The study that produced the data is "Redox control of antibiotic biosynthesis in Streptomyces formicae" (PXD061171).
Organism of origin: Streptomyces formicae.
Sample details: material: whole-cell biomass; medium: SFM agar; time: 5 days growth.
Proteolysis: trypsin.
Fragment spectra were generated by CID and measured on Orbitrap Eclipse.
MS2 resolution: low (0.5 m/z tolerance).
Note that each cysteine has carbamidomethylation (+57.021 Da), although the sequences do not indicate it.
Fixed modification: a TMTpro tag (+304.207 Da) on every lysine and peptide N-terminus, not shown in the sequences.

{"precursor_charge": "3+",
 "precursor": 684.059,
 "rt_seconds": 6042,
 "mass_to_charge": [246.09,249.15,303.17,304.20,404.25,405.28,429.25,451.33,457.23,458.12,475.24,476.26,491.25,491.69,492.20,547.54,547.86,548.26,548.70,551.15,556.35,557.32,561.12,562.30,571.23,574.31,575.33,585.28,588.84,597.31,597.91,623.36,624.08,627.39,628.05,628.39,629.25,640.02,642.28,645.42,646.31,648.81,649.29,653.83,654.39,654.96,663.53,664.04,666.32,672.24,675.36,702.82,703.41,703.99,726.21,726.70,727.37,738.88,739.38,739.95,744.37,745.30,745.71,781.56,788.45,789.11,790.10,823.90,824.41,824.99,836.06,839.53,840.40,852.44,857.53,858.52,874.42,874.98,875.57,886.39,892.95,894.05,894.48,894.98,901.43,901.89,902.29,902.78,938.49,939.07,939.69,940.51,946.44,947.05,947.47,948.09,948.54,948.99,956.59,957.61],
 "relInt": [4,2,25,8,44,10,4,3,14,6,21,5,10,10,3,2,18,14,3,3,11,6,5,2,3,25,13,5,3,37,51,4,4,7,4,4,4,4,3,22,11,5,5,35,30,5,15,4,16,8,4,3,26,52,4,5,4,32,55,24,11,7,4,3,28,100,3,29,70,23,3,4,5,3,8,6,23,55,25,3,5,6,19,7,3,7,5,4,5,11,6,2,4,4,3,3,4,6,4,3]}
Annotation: 246.09 -> y2, 303.17 -> y3, 404.25 -> y4, 475.24 -> y5, 574.31 -> y6, 645.42 -> y7, 744.37 -> y8, 857.53 -> y9, 429.25 -> y9^2+, 956.59 -> y10, 597.31 -> b9^2+, 653.83 -> b10^2+, 703.41 -> b11^2+, 739.38 -> b12^2+, 788.45 -> b13^2+, 824.41 -> b14^2+, 874.98 -> b15^2+, 457.23 -> y5-18, 556.35 -> y6-18, 627.39 -> y7-18, 491.25 -> b2-18 or b7^2+, 405.28 -> y4 M+1, 458.12 -> y5-18 M+1, 476.26 -> y5 M+1, 575.33 -> y6 M+1, 646.31 -> y7 M+1, 957.61 -> y10 M+1
Candidate peptides:
- FGTGENALVLVAVATGAR, 0.99
PTMs: only the fixed ones
Chemical formula: C85[13C]7H153N23[15N]2O27
Theoretical neutral mass: 2049.1543 Da
Explained intensity: 44%
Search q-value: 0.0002
Protein: PPM-type phosphatase domain-containing protein (KY5_6386, A0A291QIT8)
Location: 181-198
Organism: Streptomyces formicae
Measured neutral mass: 2049.155 Da
Stretches of unproven order: F1-L8, A17-R18